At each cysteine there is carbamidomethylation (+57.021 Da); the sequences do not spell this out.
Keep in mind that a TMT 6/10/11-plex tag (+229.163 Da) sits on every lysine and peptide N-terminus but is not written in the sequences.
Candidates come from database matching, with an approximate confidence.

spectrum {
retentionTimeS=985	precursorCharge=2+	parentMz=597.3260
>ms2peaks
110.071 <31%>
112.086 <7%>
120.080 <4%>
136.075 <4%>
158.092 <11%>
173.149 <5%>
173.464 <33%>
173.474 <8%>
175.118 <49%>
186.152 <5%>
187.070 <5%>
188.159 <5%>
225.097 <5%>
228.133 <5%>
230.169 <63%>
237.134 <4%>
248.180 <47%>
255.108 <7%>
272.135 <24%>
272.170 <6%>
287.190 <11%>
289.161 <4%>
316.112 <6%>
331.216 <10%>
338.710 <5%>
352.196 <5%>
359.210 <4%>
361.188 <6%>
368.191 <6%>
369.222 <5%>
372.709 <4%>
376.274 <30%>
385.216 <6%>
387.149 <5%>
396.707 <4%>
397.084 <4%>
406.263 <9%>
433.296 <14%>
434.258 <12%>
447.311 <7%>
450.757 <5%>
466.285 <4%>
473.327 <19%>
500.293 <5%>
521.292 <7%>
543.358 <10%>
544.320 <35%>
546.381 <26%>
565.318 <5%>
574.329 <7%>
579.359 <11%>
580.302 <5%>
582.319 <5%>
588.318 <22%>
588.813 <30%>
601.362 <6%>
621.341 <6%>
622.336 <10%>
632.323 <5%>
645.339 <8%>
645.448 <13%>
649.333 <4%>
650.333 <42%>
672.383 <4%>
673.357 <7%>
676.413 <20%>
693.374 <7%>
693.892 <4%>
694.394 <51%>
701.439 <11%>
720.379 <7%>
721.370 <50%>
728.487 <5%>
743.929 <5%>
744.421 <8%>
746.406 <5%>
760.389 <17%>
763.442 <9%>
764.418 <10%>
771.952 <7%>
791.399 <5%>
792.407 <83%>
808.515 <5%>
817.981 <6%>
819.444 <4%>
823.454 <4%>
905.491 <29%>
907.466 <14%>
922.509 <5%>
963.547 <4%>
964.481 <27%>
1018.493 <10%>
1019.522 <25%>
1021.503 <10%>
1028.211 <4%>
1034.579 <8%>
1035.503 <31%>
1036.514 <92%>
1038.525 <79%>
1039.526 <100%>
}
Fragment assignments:
| m/z | ion |
|---|---|
| 175.12 | y1 +R |
| 289.16 | y2 +N |
| 544.32 | y5 +AAL |
| 673.36 | y6 +E |
| 760.39 | y7 +S |
| 907.47 | y8 +F |
| 287.19 | b1 +G |
| 434.26 | b2 +F |
| 521.29 | b3 +S |
| 650.33 | b4 +E |
| 721.37 | b5 +A |
| 792.41 | b6 +A |
| 905.49 | b7 +L |
| 1019.52 | b8 +N |
| 158.09 | y1-NH3 |
| 272.14 | y2-NH3 |
| 385.22 | y3-NH3 |
| 632.32 | b4-H2O |
| 406.26 | a2 |
| 622.34 | a4 |
| 693.37 | a5 |
| 588.32 | p-H2O(2+) |
| 588.81 | p-NH3(2+) |
| 112.09 | imm. R-NH3 |
| 120.08 | imm. F |
| 230.17 | intact tag |
Ranking:
1. GFSEAALNR, probability 99%
Modified residues: only the fixed ones
Molecular formula: C49[13C]4H85N14[15N]O16
Monoisotopic mass: 1192.6403 Da
Mass error: -2.4 ppm
Protein match: DNA replication licensing factor MCM5 (CTHT_0028550, G0S7R5)
Location: 669-677
Measured neutral mass: 1192.637 Da
Order taken from the database: none

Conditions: The sample originates from Thermochaetoides thermophila. Sample details: strain: CGMCC 3.17990; material: mycelium; medium: CCM medium; time: 3 days growth; temperature: 30, 50 and 55 °C mixed in one TMT set; fraction: 4. Peptides were produced with trypsin as the protease. Instrument and fragmentation method: Q Exactive Plus, HCD.